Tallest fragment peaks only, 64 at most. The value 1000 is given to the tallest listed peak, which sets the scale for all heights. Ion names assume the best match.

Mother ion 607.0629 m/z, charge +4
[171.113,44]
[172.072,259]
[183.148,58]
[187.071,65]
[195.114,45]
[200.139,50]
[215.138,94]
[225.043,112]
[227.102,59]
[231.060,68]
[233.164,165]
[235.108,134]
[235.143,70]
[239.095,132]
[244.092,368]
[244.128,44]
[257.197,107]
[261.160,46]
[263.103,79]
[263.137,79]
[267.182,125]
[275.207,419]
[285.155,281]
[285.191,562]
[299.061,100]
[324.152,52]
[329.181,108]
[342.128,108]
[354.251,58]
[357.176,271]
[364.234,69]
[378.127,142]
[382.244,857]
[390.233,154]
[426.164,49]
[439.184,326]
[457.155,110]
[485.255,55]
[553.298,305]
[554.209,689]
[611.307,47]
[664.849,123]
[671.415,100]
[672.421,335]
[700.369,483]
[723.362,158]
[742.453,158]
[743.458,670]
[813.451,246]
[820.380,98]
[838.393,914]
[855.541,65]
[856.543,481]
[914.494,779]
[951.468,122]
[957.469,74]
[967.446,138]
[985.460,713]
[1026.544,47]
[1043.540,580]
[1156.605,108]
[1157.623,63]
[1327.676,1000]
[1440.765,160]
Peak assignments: {"y11": 1327.676, "b8": 838.393, "b4": 382.244, "y7": 914.494, "b9": 985.460, "internal-PPEDD": 554.209, "y8": 1043.540, "b3": 285.191, "y5": 700.369, "y2": 275.207, "internal-PPED": 439.184, "y4": 553.298, "internal-LGN": 285.155, "internal-GN": 172.072, "y6": 813.451, "internal-FL-CO": 233.164, "y12": 1440.765, "b7": 723.362, "y3": 390.233, "internal-DDF": 378.127, "b9-H2O": 967.446, "internal-DF-CO": 235.108, "b3-H2O": 267.182, "internal-PEDD": 457.155, "y9": 1156.605, "internal-PED": 342.128, "a3": 257.197, "b8-H2O": 820.380, "internal-TL": 215.138, "internal-DF": 263.103, "a9": 957.469, "b4-H2O": 364.234, "internal-DD": 231.060, "internal-PE": 227.102, "a4": 354.251, "internal-PPE": 324.152, "internal-FYD": 426.164, "internal-FL": 261.160, "internal-PP": 195.114, "internal-DK": 244.128, "internal-LG": 171.113}
Top candidate: KGVPPEDDFLGNLETLFYDKK
How sure: 99%
Modifications: none
Chemical formula: C112H169N25O35
Precursor error: +0.5 ppm
Bond coverage: 14 of 20
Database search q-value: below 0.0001
Protein's organism: Sordaria macrospora
Neutral mass: 2424.222 Da
Order not fixed by the main ion series: K1-V3, P5-D7, G11-N12
Probable co-eluting peptide: DAGLIAGLNVLR (2+), giving b2 187.071, b3 244.092, b4 357.176, y6 671.415, y7 742.453, y8 855.541

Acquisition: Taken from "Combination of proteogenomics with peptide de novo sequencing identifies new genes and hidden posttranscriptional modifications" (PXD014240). The specimen is from Sordaria macrospora. The sample was digested using trypsin.